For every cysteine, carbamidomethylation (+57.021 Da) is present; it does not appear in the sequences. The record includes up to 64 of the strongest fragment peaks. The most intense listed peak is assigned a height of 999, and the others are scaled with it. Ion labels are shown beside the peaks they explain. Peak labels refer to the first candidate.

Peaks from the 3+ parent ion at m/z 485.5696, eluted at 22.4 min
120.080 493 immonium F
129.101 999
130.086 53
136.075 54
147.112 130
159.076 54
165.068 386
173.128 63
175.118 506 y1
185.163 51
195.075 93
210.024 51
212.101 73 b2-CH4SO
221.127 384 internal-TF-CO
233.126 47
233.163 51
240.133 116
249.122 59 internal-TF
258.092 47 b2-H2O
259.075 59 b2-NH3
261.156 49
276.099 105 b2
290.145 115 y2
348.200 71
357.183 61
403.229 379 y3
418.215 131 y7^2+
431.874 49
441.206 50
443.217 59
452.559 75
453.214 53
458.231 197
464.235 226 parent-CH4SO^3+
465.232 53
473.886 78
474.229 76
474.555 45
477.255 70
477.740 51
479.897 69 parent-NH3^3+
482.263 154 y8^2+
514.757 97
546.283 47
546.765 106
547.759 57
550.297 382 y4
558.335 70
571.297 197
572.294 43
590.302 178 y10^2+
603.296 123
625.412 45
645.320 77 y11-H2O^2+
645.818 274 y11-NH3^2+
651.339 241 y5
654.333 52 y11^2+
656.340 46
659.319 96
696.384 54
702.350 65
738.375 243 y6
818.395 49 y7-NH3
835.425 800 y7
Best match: M[+15.9949]QSEKPSTFLDR (very high, 99%)
Bonds covered: 10 of 11
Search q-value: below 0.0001
Taxon: Caenorhabditis elegans
Neutral mass: 1453.687 Da
Order taken from the database: S3-E4

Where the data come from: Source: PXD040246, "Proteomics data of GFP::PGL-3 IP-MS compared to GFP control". The sample derives from Caenorhabditis elegans. Immunoprecipitation-mass spectrometry was used to identify protein components of PGL granules in heat-stressed Caenorhabditis elegans embryos. GFP::PGL-3 was pulled down with GFP-Trap beads from extracts of embryos grown at 26 °C and compared with a GFP-only control pull-down. Recorded for this sample: material: embryos; treatment: heat stress (26 °C); extract: GFP-Trap immunoprecipitation. The proteins were cleaved with trypsin. The spectra come from Orbitrap Exploris 480, and fragmentation was by HCD.